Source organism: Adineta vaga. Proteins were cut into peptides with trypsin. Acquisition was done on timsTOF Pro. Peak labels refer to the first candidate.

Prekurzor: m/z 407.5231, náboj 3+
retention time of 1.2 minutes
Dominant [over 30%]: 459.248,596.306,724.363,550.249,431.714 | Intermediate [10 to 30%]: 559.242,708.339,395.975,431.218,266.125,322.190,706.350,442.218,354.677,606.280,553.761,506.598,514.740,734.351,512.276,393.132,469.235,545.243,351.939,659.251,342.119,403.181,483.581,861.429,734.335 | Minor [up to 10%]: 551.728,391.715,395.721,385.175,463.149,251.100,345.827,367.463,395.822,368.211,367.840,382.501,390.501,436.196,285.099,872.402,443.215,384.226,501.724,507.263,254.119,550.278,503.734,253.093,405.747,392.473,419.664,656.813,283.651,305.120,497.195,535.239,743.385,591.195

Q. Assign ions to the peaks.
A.
mz,ion
322.190,y2 +FR
459.248,y3 +H
596.306,y4 +H
724.363,y5 +Q
861.429,y6 +H
431.218,y6^2
553.761,y8^2 +NM
497.195,b4
442.218,y3-NH3
545.243,y8-NH3^2

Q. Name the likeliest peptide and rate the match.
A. NNMHQHHFR - confident, 99%